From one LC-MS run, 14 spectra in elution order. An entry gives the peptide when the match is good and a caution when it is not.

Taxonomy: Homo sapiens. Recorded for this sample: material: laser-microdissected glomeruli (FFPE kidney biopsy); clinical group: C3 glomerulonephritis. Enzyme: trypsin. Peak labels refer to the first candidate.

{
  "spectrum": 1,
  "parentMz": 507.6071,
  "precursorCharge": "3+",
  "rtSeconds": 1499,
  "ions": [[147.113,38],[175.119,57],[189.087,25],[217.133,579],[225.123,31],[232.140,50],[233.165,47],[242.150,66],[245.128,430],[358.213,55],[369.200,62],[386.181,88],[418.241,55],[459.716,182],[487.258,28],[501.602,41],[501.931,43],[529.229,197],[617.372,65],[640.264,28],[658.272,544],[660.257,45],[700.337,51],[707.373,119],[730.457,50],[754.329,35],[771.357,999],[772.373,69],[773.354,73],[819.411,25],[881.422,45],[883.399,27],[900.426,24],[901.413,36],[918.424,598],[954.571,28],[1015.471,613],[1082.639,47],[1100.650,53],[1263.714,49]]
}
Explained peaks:
y1: 147.113
y3: 418.241
y5: 617.372
y6: 730.457
y9: 1100.650
y10: 1263.714
y8-17: 954.571
y9-18: 1082.639
b5-18: 660.257
b6-18: 773.354
precursor-18(3+): 501.602
precursor-17(3+): 501.931
Best hit: QEYEQLIAKN[Deamidated]RK, 0.65 or QEYEQLIAKNR[Deamidated]K, 0.25
Localization is not certain.
Protein match: Keratin, type I cytoskeletal 9 (KRT9, P35527)
Species: Homo sapiens

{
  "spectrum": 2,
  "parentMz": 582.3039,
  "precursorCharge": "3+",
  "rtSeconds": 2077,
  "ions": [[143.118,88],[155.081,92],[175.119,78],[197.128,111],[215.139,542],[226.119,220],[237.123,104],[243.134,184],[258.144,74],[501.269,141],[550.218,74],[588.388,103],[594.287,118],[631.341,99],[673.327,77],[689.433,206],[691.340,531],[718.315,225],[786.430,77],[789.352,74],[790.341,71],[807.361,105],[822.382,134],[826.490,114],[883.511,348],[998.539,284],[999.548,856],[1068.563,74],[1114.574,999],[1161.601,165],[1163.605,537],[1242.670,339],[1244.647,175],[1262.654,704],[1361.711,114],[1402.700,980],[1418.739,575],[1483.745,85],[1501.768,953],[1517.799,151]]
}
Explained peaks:
y1: 175.119
y6: 786.430
y8: 999.548
y9: 1114.574
y10: 1242.670
y11: 1402.700
y12: 1501.768
b2: 243.134
a2: 215.139
Best hit: EIVC[Carbamidomethyl]KDGRWQSLPR via the M+1 peak, 0.99
Protein match: Complement factor H-related protein 5 (CFHR5, Q9BXR6)
Species: Homo sapiens
Stretches of unproven order: E1-I2, G7-R8, W9-P13

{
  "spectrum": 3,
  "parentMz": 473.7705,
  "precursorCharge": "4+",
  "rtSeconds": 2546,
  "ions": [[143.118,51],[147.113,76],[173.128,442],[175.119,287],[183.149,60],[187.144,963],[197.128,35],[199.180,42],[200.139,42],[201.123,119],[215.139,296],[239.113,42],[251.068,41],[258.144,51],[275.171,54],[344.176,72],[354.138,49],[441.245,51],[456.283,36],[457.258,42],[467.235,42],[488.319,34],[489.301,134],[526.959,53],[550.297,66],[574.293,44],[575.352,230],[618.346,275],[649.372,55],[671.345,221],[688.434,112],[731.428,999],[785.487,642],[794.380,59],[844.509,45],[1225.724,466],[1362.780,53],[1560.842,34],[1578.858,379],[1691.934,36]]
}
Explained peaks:
y1: 175.119
y4: 488.319
y5: 575.352
y6: 688.434
y7: 785.487
y11: 1225.724
y12: 1362.780
y14: 1578.858
y14(3+): 526.959
y15: 1691.934
b2: 201.123
y14-18: 1560.842
a2: 173.128
IT-28 internal: 187.144
IT-18 internal: 197.128
IT internal: 215.139
TH internal: 239.113
N[Deamidated]TH internal: 354.138
PSQK internal: 441.245
Best hit: LSIN[Deamidated]THPSQKPLSITVR, 0.95
Protein match: Complement C3 (C3, P01024)
Species: Homo sapiens
Stretches of unproven order: L1-S2, N4-T5, P7-K10, I14-V16

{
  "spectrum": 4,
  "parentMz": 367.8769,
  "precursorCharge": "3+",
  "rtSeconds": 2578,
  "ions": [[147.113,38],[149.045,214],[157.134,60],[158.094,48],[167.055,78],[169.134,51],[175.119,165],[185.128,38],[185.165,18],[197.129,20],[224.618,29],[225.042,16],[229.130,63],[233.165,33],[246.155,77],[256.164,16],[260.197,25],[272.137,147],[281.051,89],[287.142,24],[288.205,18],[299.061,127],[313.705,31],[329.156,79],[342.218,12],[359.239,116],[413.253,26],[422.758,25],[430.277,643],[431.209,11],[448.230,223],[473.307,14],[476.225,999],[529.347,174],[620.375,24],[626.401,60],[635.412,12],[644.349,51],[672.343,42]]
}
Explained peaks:
y1: 175.119
y2: 246.155
y3: 359.239
y4: 430.277
y5: 529.347
y6: 626.401
y6(2+): 313.705
b2: 272.137
b3: 329.156
b4: 476.225
b5(2+): 287.142
b6: 672.343
y1-17: 158.094
y2-17: 229.130
y3-17: 342.218
y4-17: 413.253
a4: 448.230
a6: 644.349
AL-28 internal: 157.134
PV-28 internal: 169.134
AL internal: 185.128
PV internal: 197.129
ALA internal: 256.164
Best hit: RN[Deamidated]GFPVALAR, 0.90
Protein match: Myeloperoxidase (MPO, P05164)
Species: Homo sapiens
Stretches of unproven order: R1-N2

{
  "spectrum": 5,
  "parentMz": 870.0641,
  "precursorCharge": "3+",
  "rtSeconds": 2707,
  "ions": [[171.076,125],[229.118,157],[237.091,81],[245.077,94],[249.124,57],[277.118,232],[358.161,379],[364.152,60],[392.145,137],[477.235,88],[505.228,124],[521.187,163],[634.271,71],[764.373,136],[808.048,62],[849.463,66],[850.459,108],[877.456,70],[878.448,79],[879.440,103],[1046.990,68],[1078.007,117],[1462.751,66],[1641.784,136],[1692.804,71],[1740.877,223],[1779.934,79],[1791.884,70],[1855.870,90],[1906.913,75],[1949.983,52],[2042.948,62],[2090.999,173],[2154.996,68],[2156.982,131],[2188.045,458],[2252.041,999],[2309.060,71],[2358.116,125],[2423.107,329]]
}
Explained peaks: no assignments
Best hit: no reliable match

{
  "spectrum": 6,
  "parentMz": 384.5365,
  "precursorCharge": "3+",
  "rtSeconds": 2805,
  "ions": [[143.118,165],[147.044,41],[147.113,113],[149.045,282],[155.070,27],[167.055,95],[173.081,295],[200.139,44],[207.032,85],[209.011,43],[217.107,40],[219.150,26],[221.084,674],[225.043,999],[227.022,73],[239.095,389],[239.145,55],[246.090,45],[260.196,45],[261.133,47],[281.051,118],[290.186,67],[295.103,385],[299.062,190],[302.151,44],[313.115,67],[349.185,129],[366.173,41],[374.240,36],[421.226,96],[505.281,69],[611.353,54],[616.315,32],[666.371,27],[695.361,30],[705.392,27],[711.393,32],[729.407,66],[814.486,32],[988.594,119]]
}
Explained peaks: no assignments
Best hit: unidentified

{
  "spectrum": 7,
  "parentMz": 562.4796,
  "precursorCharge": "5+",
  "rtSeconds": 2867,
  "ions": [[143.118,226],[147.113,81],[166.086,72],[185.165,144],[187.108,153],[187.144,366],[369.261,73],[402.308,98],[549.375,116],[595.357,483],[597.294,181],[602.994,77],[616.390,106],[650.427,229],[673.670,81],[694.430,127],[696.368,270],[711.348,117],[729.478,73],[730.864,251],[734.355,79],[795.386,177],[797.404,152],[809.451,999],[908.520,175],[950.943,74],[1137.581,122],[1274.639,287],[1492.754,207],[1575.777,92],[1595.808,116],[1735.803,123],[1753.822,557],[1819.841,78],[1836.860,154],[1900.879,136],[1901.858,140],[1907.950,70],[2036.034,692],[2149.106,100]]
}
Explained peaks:
y1: 147.113
y3: 402.308
y4: 549.375
y5: 650.427
y9: 1137.581
y10: 1274.639
y12: 1492.754
y13(2+): 797.404
y14: 1753.822
b3: 369.261
b5: 595.357
b6: 694.430
b7: 809.451
b8: 908.520
b16: 1900.879
b16(2+): 950.943
y13-18: 1575.777
y14-18: 1735.803
y15-64: 1836.860
a2: 185.165
Best hit: LVRPEVDVM[Oxidation]C[Carbamidomethyl]TAFHDNEETFLK[Methyl]K, 0.75 or LVRPEVDVM[Oxidation]C[Carbamidomethyl]TAFHDNEETFLKK[Methyl], 0.10
Localization is not certain.
Protein match: Albumin (ALB, P02768)
Species: Homo sapiens

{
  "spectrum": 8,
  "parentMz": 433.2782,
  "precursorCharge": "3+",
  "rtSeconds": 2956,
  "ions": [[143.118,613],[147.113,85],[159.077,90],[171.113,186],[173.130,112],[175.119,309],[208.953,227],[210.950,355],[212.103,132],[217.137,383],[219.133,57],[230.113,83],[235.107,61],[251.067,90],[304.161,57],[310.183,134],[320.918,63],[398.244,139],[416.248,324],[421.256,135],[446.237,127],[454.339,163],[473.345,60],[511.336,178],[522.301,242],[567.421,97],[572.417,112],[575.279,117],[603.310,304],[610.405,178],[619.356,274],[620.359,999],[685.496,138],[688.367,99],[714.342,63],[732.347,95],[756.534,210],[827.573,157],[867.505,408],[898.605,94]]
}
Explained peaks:
y1: 147.113
y4: 473.345
y5: 572.417
y6: 685.496
y7: 756.534
y8: 827.573
y9: 898.605
b2: 171.113
a2: 143.118
ASA-18 internal: 212.103
ASA internal: 230.113
Best hit: AVASAAAALVLK[Methyl]AK, 0.75 or AVASAAAALVLKAK[Methyl], 0.10
Localization is not certain.
Protein match: Talin-1 (TLN1, Q9Y490)
Species: Homo sapiens

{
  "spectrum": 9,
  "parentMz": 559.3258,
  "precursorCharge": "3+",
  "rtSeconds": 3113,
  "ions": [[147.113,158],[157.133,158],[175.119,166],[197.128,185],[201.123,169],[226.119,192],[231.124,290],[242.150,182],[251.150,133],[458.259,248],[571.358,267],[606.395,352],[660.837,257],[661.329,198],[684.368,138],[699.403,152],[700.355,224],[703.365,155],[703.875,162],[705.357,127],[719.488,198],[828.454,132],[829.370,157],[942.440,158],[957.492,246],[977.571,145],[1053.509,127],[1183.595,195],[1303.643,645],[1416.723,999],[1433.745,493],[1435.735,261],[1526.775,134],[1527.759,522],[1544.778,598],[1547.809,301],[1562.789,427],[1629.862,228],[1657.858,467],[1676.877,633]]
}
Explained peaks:
y1: 147.113
y5: 606.395
y6: 719.488
y8: 977.571
b4: 458.259
b6: 699.403
b7: 828.454
b8: 957.492
Best hit: K[Methyl]VESLQEEIAFLKK, 0.35

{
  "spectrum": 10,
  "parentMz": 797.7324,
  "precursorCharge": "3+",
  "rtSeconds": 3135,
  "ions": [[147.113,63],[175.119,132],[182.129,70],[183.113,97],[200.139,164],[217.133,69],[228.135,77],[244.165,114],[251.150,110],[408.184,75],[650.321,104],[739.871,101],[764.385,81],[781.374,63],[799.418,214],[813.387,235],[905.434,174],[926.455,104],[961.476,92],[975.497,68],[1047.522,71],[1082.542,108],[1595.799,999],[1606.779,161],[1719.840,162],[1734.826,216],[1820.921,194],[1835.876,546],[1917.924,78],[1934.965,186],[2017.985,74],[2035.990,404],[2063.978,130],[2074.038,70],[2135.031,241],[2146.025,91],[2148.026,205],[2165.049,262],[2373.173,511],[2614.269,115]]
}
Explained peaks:
y1: 175.119
y8: 905.434
y9: 1047.522
y15: 1734.826
y16: 1835.876
y18: 2035.990
y19(2+): 1082.542
b2: 228.135
y18-18: 2017.985
y19-18: 2146.025
a2: 200.139
Best hit: QVQSLTC[Carbamidomethyl]EVDALK[Methyl]GTNESLER, 0.30

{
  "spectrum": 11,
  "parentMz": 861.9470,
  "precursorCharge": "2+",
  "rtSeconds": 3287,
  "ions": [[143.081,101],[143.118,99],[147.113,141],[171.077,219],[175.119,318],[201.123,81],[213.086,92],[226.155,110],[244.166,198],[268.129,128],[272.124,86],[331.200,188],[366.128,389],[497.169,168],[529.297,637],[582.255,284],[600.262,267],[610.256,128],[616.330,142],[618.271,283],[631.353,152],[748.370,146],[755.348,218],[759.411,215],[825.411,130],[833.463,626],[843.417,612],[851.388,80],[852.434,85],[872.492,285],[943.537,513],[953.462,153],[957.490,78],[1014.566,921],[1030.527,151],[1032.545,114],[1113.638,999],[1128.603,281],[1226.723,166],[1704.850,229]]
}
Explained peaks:
y1: 175.119
y5: 631.353
y6: 759.411
y7: 872.492
y8: 943.537
y9: 1014.566
y10: 1113.638
y11: 1226.723
b3: 366.128
b4: 497.169
b5: 610.256
b8: 851.388
AA internal: 143.081
Best hit: YSDMIVAAIQAEK[Methyl]NR, 0.75 or YSDMIVAAIQAE[Methyl]KNR, 0.10
Localization is not certain.
Protein match: Histone H1.0 (H1-0, P07305)
Species: Homo sapiens

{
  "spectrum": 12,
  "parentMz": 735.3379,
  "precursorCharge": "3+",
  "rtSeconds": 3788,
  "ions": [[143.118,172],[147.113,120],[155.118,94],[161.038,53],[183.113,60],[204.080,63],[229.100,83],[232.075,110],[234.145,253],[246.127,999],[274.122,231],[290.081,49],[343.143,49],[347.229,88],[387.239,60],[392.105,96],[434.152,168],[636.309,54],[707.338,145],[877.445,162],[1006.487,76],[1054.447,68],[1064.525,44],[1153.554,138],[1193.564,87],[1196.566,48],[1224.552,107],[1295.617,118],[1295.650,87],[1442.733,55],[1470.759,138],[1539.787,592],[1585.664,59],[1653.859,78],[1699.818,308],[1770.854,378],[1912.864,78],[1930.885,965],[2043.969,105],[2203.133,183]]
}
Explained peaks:
y1: 147.113
y2: 234.145
y3: 347.229
y6: 707.338
y8: 877.445
y9: 1006.487
y10: 1153.554
y12: 1442.733
y13: 1539.787
y14: 1699.818
y15: 1770.854
y16: 1930.885
y17: 2043.969
b2: 274.122
b3: 434.152
y16-18: 1912.864
a2: 246.127
C[Carbamidomethyl]A-28 internal: 204.080
C[Carbamidomethyl]A internal: 232.075
C[Carbamidomethyl]E internal: 290.081
PFK[Methyl] internal: 387.239
C[Carbamidomethyl]AC[Carbamidomethyl] internal: 392.105
Best hit: C[Carbamidomethyl]LC[Carbamidomethyl]AC[Carbamidomethyl]PFK[Methyl]FEGIAC[Carbamidomethyl]EISK, 0.90
Protein match: Complement component C9 (C9, P02748)
Species: Homo sapiens
Stretches of unproven order: F7-K8, G11-I12, A13-E15

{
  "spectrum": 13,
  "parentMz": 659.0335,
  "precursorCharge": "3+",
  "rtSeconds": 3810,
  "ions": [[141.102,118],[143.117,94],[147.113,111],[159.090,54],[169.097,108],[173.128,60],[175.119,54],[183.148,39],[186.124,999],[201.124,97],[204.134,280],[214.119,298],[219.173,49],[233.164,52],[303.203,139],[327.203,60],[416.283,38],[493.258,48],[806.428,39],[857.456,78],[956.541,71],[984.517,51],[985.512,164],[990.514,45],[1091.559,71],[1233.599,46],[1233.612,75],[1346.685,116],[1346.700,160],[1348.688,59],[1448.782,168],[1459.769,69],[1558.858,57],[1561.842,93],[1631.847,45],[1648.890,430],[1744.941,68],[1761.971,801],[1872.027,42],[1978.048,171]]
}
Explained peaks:
y1: 147.113
y2: 204.134
y3: 303.203
y4: 416.283
y10: 1091.559
y13: 1448.782
y14: 1561.842
y15: 1648.890
y16: 1761.971
b2: 214.119
b3: 327.203
y15-17: 1631.847
y16-17: 1744.941
a2: 186.124
LS-28 internal: 173.128
LS internal: 201.124
Best hit: NVLSLTNK[Methyl]GEVFNELVGK, 0.85
Protein match: Integrin beta-1 (ITGB1, P05556)
Species: Homo sapiens
Stretches of unproven order: N1-V2, T6-K8, G9-E14

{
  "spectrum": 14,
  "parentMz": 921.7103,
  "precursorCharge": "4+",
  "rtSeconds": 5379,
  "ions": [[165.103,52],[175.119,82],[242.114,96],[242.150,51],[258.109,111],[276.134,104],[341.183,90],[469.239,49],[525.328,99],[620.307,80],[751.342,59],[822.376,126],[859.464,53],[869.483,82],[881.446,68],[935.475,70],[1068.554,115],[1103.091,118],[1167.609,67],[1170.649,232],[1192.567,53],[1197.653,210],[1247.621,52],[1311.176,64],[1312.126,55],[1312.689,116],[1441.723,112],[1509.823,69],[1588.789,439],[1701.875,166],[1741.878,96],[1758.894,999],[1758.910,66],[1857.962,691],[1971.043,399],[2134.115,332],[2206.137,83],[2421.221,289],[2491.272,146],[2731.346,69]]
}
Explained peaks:
y1: 175.119
y4: 525.328
y7: 869.483
y10: 1197.653
y11: 1312.689
y12: 1441.723
y13: 1588.789
y14: 1701.875
y15: 1758.894
y16: 1857.962
y17: 1971.043
y18: 2134.115
y19(2+): 1103.091
y20(2+): 1167.609
y21: 2421.221
y23(2+): 1311.176
b2: 276.134
b6: 620.307
b7: 751.342
b8: 822.376
b9: 935.475
b11: 1192.567
y15-17: 1741.878
y24-18: 2731.346
LQ internal: 242.150
QE internal: 258.109
Best hit: FQSSAVMALQEASEAYLVGLFEDTNLC[Carbamidomethyl]AIHAK[Methyl]R, 0.85
Protein match: Histone H3.2 (H3C15, Q71DI3)
Species: Homo sapiens
Stretches of unproven order: F1-Q2, S3-V6, T24-L26, C27-I29, H30-K32